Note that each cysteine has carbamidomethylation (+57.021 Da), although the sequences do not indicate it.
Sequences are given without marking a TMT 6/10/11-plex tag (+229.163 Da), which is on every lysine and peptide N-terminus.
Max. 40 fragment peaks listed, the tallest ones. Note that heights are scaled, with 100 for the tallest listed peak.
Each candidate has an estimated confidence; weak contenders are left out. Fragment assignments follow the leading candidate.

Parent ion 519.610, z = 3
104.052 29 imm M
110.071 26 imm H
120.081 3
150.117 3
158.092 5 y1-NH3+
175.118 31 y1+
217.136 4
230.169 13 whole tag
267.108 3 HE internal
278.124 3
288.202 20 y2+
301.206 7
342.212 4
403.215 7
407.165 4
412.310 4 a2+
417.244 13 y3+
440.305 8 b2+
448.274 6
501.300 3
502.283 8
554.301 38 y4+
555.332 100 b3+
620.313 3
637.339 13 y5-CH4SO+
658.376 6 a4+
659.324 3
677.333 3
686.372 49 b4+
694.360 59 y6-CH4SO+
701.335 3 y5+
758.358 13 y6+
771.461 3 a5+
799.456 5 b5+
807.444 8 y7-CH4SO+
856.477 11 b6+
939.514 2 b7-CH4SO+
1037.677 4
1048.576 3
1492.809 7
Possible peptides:
1) PLDMIGM[+15.9949]HELR - 99%
PTMs: oxidation on M7; Molecular formula: C64[13C]4H114N17[15N]O19S2; Bonds covered: 9 of 10; Protein match: EGF-like domain-containing protein (NEMVEDRAFT_v1g216821, A7SSL3); Location: 703-713; Species: Nematostella vectensis; Neutral mass: 1555.808 Da

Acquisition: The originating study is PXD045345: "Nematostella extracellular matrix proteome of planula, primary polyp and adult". Species: Nematostella vectensis. Recorded for this sample: material: decellularized mesoglea (extracellular matrix). The digestion used trypsin. These spectra were measured on Q Exactive.